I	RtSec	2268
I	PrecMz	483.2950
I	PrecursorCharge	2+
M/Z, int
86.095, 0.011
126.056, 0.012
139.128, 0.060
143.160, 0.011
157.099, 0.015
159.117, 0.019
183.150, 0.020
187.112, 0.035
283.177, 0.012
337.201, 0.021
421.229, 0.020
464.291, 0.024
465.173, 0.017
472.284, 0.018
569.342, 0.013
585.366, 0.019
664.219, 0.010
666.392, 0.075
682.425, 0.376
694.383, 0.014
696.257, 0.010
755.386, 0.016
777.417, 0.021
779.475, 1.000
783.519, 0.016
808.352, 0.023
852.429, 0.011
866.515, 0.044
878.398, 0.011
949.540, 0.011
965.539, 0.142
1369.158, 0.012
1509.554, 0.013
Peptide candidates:
1) VSPPIRPSL (confidence 0.99)
PTMs: none; Molecular formula: C44H76N12O12; Monoisotopic mass: 964.5706 Da; Explained intensity: 69%; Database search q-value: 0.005; Organism: Homo sapiens; Precursor neutral mass: 964.575 Da; Order taken from the database: R6-L9
Annotated peaks: {"86.095": "immonium L/I", "472.284": "y4", "585.366": "y5", "682.425": "y6", "779.475": "y7", "866.515": "y8"}

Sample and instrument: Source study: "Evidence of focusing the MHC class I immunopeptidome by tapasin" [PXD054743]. Sample species: Homo sapiens. Recorded for this sample: strain: LCL 721.220; material: B-lymphoblast cell line; genotype: HLA-B*44:05 with tapasin; extract: MHC class I immunoaffinity purified peptides, acid eluted; fraction: 4. Take into account that no protease digestion was applied to these peptides. Instrument: TripleTOF 5600.